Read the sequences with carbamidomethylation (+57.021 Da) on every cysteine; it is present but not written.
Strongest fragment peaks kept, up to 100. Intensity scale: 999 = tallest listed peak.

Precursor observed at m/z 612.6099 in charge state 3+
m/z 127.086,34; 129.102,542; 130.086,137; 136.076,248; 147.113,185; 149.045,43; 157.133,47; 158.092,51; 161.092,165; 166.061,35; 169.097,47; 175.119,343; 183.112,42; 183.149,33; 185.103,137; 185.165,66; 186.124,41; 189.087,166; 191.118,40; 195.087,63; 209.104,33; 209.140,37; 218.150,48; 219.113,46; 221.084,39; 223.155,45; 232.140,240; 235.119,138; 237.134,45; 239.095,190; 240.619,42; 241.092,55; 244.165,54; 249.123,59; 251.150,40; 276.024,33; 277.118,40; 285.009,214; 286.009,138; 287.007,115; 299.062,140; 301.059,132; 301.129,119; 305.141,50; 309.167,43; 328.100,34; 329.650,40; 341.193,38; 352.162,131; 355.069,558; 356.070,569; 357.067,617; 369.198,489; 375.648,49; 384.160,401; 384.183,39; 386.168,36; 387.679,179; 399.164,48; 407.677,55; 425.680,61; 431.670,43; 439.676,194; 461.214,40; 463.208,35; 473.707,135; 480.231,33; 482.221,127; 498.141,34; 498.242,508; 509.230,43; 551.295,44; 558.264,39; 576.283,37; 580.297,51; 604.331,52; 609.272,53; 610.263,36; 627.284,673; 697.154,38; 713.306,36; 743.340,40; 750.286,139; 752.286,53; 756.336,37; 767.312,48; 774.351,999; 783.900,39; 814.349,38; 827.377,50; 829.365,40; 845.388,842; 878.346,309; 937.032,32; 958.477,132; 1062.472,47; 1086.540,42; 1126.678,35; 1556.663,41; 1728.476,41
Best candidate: TSYHNM(+15.99)QLAFEEHGR
How sure: 99%
Intensity explained: 50%
Cleavages seen: 10 of 14
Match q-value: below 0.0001
Taxon: Aliivibrio salmonicida
Neutral mass: 1834.808 Da
Order not fixed by the main ion series: T1-S2, Y3-M6
Marked peaks:
immonium Y	136.076
y1-NH3	158.092
a2	161.092
y1	175.119
y3 2+	185.103
b2	189.087
int AF-CO	191.118
int HG	195.087
int AF	219.113
y2	232.140
y4-H2O 2+	240.619
int FE-CO	249.123
int FE	277.118
int YH	301.129
y5-H2O 2+	305.141
y3	369.198
b6 2+	375.648
y6 2+	387.679
b7 2+	439.676
y4-H2O	480.231
y4	498.242
y5-H2O	609.272
y5-NH3	610.263
y5	627.284
b6	750.286
y6-H2O	756.336
y6	774.351
b7-CH4SO	814.349
y7-H2O	827.377
y7	845.388
b7	878.346
y8	958.477
b9	1062.472
y9	1086.540

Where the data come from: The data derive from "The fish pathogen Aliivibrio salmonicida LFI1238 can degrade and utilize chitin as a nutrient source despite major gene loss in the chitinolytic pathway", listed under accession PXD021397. Sample organism: Aliivibrio salmonicida LFI1238. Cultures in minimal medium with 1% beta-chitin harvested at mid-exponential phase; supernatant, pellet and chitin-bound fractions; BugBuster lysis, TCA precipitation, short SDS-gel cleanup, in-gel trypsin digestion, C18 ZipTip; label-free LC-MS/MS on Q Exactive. Sample details: strain: LFI1238; medium: minimal medium with 1% beta-chitin as sole carbon source; time: mid-exponential phase. Digested with trypsin. Recorded with HCD fragmentation (instrument: Q Exactive).